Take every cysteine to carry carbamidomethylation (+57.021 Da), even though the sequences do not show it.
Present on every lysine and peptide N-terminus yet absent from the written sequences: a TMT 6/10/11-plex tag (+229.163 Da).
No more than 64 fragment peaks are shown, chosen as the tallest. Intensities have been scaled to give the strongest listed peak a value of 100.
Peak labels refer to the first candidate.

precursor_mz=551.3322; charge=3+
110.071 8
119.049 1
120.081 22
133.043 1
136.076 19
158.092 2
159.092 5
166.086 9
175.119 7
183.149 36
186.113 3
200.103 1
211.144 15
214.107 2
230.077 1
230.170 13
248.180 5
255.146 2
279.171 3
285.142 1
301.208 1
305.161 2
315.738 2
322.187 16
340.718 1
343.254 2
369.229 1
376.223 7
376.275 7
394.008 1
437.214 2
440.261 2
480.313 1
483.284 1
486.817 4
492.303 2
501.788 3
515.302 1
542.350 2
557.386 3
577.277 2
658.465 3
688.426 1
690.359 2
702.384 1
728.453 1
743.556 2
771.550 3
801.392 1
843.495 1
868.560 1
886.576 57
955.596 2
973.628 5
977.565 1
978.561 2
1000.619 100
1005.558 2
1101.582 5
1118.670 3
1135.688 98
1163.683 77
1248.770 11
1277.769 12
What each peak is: 166.086 y1+ +F | 279.171 y2+ +I | 376.223 y3+ +P | 301.208 b1+ +A | 658.465 b2+ +K | 771.550 b3+ +I | 886.576 b4+ +D | 1000.619 b5+ +N | 1163.683 b6+ +Y | 868.560 b4-H2O+ | 492.303 b5-NH3++ | 743.556 a3+ | 1135.688 a6+ | 183.149 int. IP-CO | 211.144 int. IP | 230.077 int. DN | 120.081 immonium F | 136.076 immonium Y | 230.170 tag ion
Likeliest peptide: AKIDNYIPIF (firm)
Formula: C74[13C]8H128N14[15N]2O19
Calculated monoisotopic mass: 1650.9751 Da
Bond coverage: 9 of 9
Precursor neutral mass: 1650.975 Da

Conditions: The sample was obtained from Homo sapiens. Experimental condition: material: esophageal biopsy; multiplexed: Barrett's esophagus, paired adjacent normal and non-Barrett's control biopsies. Digestion: trypsin. Recorded on Q Exactive HF-X. Note that fragments of known charge are reported as if singly charged.